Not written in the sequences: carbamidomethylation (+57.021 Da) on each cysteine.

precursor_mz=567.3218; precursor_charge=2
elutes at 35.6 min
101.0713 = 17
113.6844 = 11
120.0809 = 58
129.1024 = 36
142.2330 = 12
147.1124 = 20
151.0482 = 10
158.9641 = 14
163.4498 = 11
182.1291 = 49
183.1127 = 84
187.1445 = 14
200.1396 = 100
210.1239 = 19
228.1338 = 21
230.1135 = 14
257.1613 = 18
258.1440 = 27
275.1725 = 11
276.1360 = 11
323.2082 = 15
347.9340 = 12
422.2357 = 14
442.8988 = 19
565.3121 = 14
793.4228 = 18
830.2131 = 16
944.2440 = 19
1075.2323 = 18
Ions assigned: 101.0713: a1+, 120.0809: imm(F), 129.1024: y1-H2O+, 147.1124: y1+, 200.1396: a2+, 210.1239: b2-H2O+, 228.1338: b2+, 230.1135: int TQ, 257.1613: y2-H2O+, 258.1440: y2-NH3+, 275.1725: y2+, 276.1360: int FQ, 323.2082: b3-H2O+, 422.2357: y3+, 793.4228: y7+
Best candidate: QVITQAAFQK [secure, 99%]
Formula: C51H84N14O15
Precursor error: +4.4 ppm
Explained intensity: 57%
Precursor neutral mass: 1132.629 Da
Order not fixed by the main ion series: Q1-V2, T4-A7

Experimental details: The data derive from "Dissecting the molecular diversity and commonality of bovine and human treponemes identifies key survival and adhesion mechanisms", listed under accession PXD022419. Sample conditions: material: cell pellet. Proteolytic enzyme: trypsin. What were the spectra measured on? Q Exactive.